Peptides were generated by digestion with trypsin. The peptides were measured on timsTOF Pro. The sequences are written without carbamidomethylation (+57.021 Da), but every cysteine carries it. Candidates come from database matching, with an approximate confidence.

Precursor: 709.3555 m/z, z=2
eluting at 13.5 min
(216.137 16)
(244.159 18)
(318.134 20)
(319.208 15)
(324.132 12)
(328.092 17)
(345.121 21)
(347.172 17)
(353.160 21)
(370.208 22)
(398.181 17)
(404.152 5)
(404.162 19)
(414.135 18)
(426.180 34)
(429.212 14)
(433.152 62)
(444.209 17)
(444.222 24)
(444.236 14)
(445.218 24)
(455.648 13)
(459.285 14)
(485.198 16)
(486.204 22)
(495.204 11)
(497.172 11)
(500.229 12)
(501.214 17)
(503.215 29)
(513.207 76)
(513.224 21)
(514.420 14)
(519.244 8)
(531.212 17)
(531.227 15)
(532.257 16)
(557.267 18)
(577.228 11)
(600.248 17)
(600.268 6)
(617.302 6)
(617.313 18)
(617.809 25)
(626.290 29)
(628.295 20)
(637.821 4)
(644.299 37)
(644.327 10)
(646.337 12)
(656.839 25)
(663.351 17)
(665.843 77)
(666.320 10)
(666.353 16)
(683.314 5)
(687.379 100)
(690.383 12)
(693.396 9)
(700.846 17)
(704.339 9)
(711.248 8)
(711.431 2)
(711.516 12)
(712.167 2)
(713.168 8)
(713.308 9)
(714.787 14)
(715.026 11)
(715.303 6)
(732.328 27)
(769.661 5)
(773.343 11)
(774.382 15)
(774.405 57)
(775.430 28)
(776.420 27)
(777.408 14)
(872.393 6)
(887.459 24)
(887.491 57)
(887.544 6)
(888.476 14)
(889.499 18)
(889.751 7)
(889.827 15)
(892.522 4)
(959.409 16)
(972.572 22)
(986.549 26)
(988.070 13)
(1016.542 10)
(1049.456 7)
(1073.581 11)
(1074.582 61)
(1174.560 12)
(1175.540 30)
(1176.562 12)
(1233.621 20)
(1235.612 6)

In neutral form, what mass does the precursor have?
1416.696 Da, from (m/z − 1.00728) × 2.

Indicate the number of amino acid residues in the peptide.
Length: 13 residues.

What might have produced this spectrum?
SPCSVLSPMSKPK, firm

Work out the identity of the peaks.
y2 at 244.159, b3 at 345.121, internal-MSK at 347.172, b4-H2O at 414.135, internal-LSPM at 429.212, internal-PMSK at 444.222, y4 at 459.285, b5-H2O at 513.207, b5 at 531.227, internal-PCSVL at 557.267, y11^2 at 617.313, b6-H2O at 626.290, b6 at 644.299, y12-H2O^2 at 656.839, y12^2 at 665.843, y6 at 687.379, precursor-NH3^2 at 700.846, b7-H2O at 713.308, y7 at 774.405, y8 at 887.491, b9 at 959.409, y9 at 986.549, y10 at 1073.581, b11 at 1174.560, y11 at 1233.621

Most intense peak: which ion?
Peak m/z 687.379 -> y6: the last 6 residues (PMSKPK), charge 1+.

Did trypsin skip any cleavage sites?
None present.

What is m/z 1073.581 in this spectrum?
Identity of m/z 1073.581: y10 - the last 10 residues (SVLSPMSKPK), charge 1+.